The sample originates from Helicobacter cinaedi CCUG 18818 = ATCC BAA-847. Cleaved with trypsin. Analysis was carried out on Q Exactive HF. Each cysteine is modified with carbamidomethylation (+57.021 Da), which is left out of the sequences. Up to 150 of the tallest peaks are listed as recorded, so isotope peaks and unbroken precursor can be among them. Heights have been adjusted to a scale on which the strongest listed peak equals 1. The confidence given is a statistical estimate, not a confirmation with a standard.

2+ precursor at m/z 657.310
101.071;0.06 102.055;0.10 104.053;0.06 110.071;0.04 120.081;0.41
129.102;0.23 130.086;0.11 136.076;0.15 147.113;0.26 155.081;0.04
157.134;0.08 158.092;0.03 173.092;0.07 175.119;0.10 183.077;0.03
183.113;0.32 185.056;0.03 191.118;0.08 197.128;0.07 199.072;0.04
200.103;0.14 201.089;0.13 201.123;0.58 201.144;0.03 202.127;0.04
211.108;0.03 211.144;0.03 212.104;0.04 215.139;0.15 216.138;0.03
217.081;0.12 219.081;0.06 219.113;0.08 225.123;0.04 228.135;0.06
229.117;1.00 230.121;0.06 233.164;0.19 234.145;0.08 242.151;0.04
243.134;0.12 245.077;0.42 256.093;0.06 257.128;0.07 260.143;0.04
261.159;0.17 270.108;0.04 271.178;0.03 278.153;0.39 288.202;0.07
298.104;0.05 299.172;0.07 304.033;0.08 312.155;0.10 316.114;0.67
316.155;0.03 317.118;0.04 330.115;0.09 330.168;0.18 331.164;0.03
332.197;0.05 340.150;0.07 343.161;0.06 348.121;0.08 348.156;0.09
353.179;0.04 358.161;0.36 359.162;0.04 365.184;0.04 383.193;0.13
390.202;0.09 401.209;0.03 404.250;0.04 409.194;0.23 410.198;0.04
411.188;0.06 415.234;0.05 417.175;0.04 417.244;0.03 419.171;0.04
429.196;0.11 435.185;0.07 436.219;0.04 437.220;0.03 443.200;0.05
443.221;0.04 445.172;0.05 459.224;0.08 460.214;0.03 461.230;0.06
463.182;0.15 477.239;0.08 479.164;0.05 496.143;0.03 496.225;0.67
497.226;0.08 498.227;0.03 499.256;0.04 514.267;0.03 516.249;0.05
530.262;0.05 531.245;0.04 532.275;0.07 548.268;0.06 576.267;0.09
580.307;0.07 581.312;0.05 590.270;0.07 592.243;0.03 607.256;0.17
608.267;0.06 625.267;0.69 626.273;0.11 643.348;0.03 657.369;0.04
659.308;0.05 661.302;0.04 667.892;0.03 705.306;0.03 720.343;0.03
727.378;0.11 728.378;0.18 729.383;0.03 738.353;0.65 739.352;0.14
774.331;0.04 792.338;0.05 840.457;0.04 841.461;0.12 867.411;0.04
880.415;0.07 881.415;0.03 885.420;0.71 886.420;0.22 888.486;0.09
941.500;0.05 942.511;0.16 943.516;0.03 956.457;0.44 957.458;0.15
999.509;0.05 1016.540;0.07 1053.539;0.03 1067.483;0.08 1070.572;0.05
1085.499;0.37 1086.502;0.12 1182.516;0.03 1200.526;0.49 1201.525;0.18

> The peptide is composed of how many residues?
The peptide has 11 residues.

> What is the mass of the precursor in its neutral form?
It comes to 1312.605 Da, via (m/z − 1.00728) × 2.

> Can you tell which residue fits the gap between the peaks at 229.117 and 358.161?
Gap: 129.044 | Match: glutamate (E) | Residue mass: 129.043

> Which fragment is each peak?
b2 = 229.117, y7 = 885.420, y5 = 625.267, y4 = 496.225, DEA internal = 316.114, y6 = 738.353, a2 = 201.123, y10 = 1200.526, y8 = 956.457, DE internal = 245.077, imm(F) = 120.081, y2 = 278.153, y9 = 1085.499, b3 = 358.161, y1 = 147.113, y3 = 409.194, y1-H2O = 129.102, y7 isotope = 886.420, FI-CO internal = 233.164, a3 = 330.168, y10 isotope = 1201.525, y5-H2O = 607.256, FI internal = 261.159, DEAF internal = 463.182, IE-CO internal = 215.139, y8 isotope = 957.458, y6 isotope = 739.352, EA internal = 201.089, ES internal = 217.081, y9 isotope = 1086.502, IE internal = 243.134, y1-NH3 = 130.086, y5 isotope = 626.273, b4 = 429.196, imm(E) = 102.055, b5 = 576.267, FIE internal = 390.202, EAF internal = 348.156, AF internal = 219.113, y4 isotope = 497.226, ESM internal = 348.121, y9-H2O = 1067.483, AF-CO internal = 191.118, EA-CO internal = 173.092, b3-H2O = 340.150, SM internal = 219.081, a5 = 548.268, imm(M) = 104.053, b4-H2O = 411.188, b2 isotope = 230.121, DEA-H2O internal = 298.104, AFI internal = 332.197, ESMM internal = 479.164, y3 isotope = 410.198, y2-H2O = 260.143, ES-H2O internal = 199.072, b3 isotope = 359.162, DEA internal isotope = 317.118, IE-H2O internal = 225.123, a2 isotope = 202.127, y7-H2O = 867.411, b2-H2O = 211.108, y10-H2O = 1182.516, y4 2nd isotope = 498.227, EA-H2O internal = 183.077, y6-H2O = 720.343

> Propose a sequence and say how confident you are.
{"IDEAFIESMMK": "confident, 99%"}